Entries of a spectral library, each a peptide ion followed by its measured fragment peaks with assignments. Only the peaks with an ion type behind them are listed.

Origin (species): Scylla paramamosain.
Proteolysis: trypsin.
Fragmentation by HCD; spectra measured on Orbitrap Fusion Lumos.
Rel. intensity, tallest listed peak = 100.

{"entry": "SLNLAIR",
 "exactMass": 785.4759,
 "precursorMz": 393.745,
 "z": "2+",
 "msms": {"112.087": [3, "Imm-R-NH3"],"157.133": [10, "internal-LA-CO"],"158.092": [7, "y1-NH3"],"173.128": [100, "a2"],"175.119": [31, "y1"],"183.113": [8, "b2-H2O"],"185.128": [6, "internal-LA"],"200.139": [13, "internal-LN-CO"],"201.123": [12, "b2"],"228.134": [19, "internal-LN"],"271.176": [12, "y2-NH3"],"288.203": [8, "y2"],"299.171": [14, "internal-NLA"],"315.166": [2, "b3"],"342.213": [6, "y3-NH3"],"359.240": [18, "y3"],"455.296": [1, "y4-NH3"],"472.324": [16, "y4"],"569.340": [16, "y5-NH3"],"586.366": [48, "y5"],"682.424": [2, "y6-NH3"]}}
Est. probability: 99%

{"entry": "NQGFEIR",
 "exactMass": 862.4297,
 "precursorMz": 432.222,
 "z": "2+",
 "msms": {"102.055": [7, "Imm-E"],"112.087": [7, "Imm-R-NH3"],"120.081": [68, "Imm-F"],"158.092": [27, "y1-NH3"],"175.119": [100, "y1"],"177.102": [14, "internal-GF-CO"],"205.097": [14, "internal-GF"],"226.082": [12, "b2-NH3"],"243.109": [7, "b2"],"271.176": [18, "y2-NH3"],"277.118": [7, "internal-FE"],"288.203": [82, "y2"],"334.139": [12, "internal-GFE"],"366.195": [10, "y6-H2O^2"],"399.235": [23, "y3-H2O"],"417.245": [39, "y3"],"564.313": [26, "y4"],"621.335": [63, "y5"],"732.367": [9, "y6-NH3"]}}
Est. probability: 99%

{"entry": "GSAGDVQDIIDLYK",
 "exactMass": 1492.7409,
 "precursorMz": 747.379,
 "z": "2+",
 "msms": {"101.071": [20, "Imm-Q"],"127.050": [34, "b2-H2O"],"129.102": [74, "y1-H2O"],"130.086": [36, "y1-NH3"],"136.076": [82, "Imm-Y"],"145.061": [28, "b2"],"147.113": [76, "y1"],"198.087": [46, "b3-H2O"],"216.098": [36, "b3"],"244.093": [100, "internal-AGD"],"310.176": [57, "y2"],"342.202": [42, "internal-DII"],"343.161": [43, "internal-DVQ"],"357.177": [39, "internal-QDI"],"370.135": [35, "b5-H2O"],"388.146": [21, "b5"],"423.260": [31, "y3"],"457.229": [31, "internal-DIID"],"458.188": [43, "internal-DVQD"],"538.287": [49, "y4"],"651.371": [27, "y5"],"879.483": [22, "y7"],"990.513": [20, "y8-NH3"]}}
Est. probability: 99%

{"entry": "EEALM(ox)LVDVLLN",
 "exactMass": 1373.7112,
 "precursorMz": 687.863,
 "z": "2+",
 "msms": {"133.061": [100, "y1"],"229.118": [30, "y2-NH3"],"231.098": [8, "a2"],"241.082": [9, "b2-H2O"],"246.145": [35, "y2"],"259.093": [11, "b2"],"312.119": [13, "b3-H2O"],"314.170": [11, "internal-EAL"],"328.186": [28, "internal-LVD"],"330.129": [29, "b3"],"332.164": [26, "internal-ALM(ox)"],"360.194": [19, "internal-M(ox)LV"],"374.210": [13, "internal-LM(ox)L"],"425.203": [40, "b4-H2O"],"443.216": [10, "b4"],"445.248": [10, "internal-ALM(ox)L"],"461.207": [9, "internal-EALM(ox)"],"475.221": [33, "internal-M(ox)LVD"],"572.238": [73, "b5-H2O"],"590.248": [31, "b5"],"639.336": [13, "b6-CH4SO"],"675.339": [9, "a6"],"685.321": [23, "b6-H2O"],"703.333": [29, "b6"],"802.402": [10, "b7"],"853.428": [11, "b8-CH4SO"],"917.428": [19, "b8"]}}
Est. probability: 99%

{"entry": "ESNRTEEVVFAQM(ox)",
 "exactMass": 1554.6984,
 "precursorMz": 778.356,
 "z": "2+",
 "msms": {"101.071": [21, "Imm-Q"],"102.055": [16, "a1"],"120.081": [79, "Imm-F"],"166.053": [62, "y1"],"199.071": [14, "b2-H2O"],"230.113": [13, "y2-CH4SO"],"276.101": [58, "y2-H2O"],"277.085": [65, "y2-NH3"],"294.112": [18, "y2"],"347.171": [15, "internal-FAQ"],"365.148": [13, "y3"],"487.224": [13, "b4"],"699.305": [14, "b6-H2O"],"717.321": [20, "b6"],"818.362": [34, "a7"],"828.347": [13, "b7-H2O"],"846.359": [100, "b7"],"917.433": [27, "a8"],"945.428": [60, "b8"],"1016.500": [68, "a9"],"1044.494": [70, "b9"],"1163.568": [84, "a10"],"1191.559": [30, "b10"],"1362.663": [19, "y12-CH4SO"]}}
Est. probability: 99%

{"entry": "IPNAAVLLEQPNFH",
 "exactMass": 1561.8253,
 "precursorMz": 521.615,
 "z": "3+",
 "msms": {"101.071": [13, "Imm-Q"],"102.055": [18, "Imm-E"],"110.071": [84, "Imm-H"],"120.081": [33, "Imm-F"],"156.077": [73, "y1"],"183.149": [36, "a2"],"211.144": [14, "b2"],"257.624": [14, "y4^2"],"283.140": [43, "internal-PNA"],"285.135": [12, "y2-H2O"],"303.145": [40, "y2"],"354.177": [64, "internal-PNAA"],"356.194": [10, "internal-NAAV"],"359.171": [28, "internal-PNF"],"396.224": [13, "b4"],"400.162": [9, "y3-NH3"],"417.188": [19, "y3"],"439.266": [14, "a5"],"453.245": [61, "internal-PNAAV"],"467.261": [39, "b5"],"497.214": [10, "y4-NH3"],"514.241": [80, "y4"],"538.335": [29, "a6"],"549.302": [18, "b6-NH3"],"566.330": [100, "b6"],"625.272": [28, "y5-NH3"],"651.419": [12, "a7"],"679.413": [39, "b7"]}}
Est. probability: 99%